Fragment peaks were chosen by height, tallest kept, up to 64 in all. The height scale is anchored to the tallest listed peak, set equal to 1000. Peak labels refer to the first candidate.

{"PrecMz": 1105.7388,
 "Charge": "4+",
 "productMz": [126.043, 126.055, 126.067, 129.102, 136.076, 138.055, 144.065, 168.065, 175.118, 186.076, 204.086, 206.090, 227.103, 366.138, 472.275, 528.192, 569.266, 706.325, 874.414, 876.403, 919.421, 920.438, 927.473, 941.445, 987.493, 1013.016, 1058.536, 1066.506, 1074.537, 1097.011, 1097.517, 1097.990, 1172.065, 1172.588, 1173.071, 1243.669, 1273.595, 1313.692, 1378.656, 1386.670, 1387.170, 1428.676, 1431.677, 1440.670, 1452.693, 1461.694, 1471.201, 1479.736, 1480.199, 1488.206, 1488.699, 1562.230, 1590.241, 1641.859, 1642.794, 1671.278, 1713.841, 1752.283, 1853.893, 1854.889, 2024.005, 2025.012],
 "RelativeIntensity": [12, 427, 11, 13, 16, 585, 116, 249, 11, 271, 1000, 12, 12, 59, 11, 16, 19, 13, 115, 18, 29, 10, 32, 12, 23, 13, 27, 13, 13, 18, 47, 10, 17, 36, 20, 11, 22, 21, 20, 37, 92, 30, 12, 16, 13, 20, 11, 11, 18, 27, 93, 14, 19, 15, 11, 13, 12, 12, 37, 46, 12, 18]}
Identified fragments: {"136.076": "Imm-Y", "138.055": "oxonium HexNAc fragment", "144.065": "oxonium HexNAc fragment", "168.065": "oxonium HexNAc-2H2O", "175.118": "y1", "186.076": "oxonium HexNAc-H2O", "204.086": "oxonium HexNAc", "366.138": "oxonium HexHexNAc", "528.192": "oxonium Hex2HexNAc", "569.266": "y5", "706.325": "y6", "874.414": "y8", "876.403": "Y4⁴⁺", "919.421": "b9", "927.473": "y18²⁺", "987.493": "y9", "1058.536": "y10", "1172.065": "y23²⁺", "1313.692": "y13", "1386.670": "Y0²⁺", "1387.170": "Y0²⁺ M+1", "1488.206": "Y1²⁺", "1488.699": "Y1²⁺ M+1", "1641.859": "y16", "1853.893": "y18", "1854.889": "y18 M+1", "2024.005": "y20", "2025.012": "y20 M+1"}
Proposed peptides:
  NISDGFDGIPDNVDAALALPAHSYSGR with an N-glycan of about 1648 Da, composition not settled - probable, 90%

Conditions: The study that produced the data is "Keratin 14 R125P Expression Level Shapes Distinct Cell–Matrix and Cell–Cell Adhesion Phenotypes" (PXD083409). Taxon: Homo sapiens. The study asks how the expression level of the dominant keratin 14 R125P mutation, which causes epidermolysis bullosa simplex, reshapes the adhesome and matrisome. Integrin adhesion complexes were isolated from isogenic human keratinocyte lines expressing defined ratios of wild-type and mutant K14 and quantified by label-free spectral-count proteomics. Recorded for this sample: material: integrin adhesion complexes from keratinocytes; time: 72 h culture; extract: DTBP-crosslinked integrin adhesion complex isolation, in-gel trypsin digestion. Protein digestion was performed with trypsin. Spectrometer: Q Exactive HF.